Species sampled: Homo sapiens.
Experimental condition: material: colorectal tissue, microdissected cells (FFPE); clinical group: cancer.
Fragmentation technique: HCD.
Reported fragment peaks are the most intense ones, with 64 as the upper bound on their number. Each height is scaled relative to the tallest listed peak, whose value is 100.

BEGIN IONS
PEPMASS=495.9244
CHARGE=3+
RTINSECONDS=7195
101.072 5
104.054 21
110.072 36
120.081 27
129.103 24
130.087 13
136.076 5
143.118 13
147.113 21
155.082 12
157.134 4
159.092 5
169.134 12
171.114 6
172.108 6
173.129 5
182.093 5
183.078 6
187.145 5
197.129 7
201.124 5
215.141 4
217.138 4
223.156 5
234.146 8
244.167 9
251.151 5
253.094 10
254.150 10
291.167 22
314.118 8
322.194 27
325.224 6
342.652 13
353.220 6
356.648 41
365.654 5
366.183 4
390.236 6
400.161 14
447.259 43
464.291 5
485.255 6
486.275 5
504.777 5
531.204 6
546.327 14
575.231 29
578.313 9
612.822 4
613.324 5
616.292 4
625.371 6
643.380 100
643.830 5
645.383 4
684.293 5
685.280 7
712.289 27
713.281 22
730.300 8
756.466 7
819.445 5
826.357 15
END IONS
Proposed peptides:
1. QAMFDHIPVGVGSK [0.99]
PTMs: none
Calculated monoisotopic mass: 1484.7446 Da
Bond coverage: 11 of 13
From protein: RNA-splicing ligase RtcB homolog (RTCB, Q9Y3I0)
Position in protein: 145-158
Species: Homo sapiens
Measured neutral mass: 1484.751 Da
Assigned peaks: y1 = 147.11, y2 = 234.15, y3 = 291.17, y4 = 390.24, y5 = 447.26, y6 = 546.33, y7 = 643.38, y7++ = 322.19, y8 = 756.47, y10++ = 504.78, y11++ = 578.31, y12++ = 643.83, b6 = 730.30, b6++ = 365.65, y1-H2O = 129.10, y1-NH3 = 130.09, y7-H2O = 625.37, b2-H2O = 182.09, b2-NH3 = 183.08, b3-NH3 = 314.12, b5-H2O = 575.23, b6-H2O = 712.29, b6-NH3 = 713.28, b6-H2O++ = 356.65, b7-NH3 = 826.36, a1 = 101.07, a2 = 172.11, internal PV-CO = 169.13, internal PV = 197.13, internal HI-CO = 223.16, internal HI = 251.15, internal DH = 253.09, internal PVG = 254.15, internal PVGV = 353.22, internal FDH = 400.16, internal MFDH = 531.20, immonium M = 104.05, immonium H = 110.07, immonium F = 120.08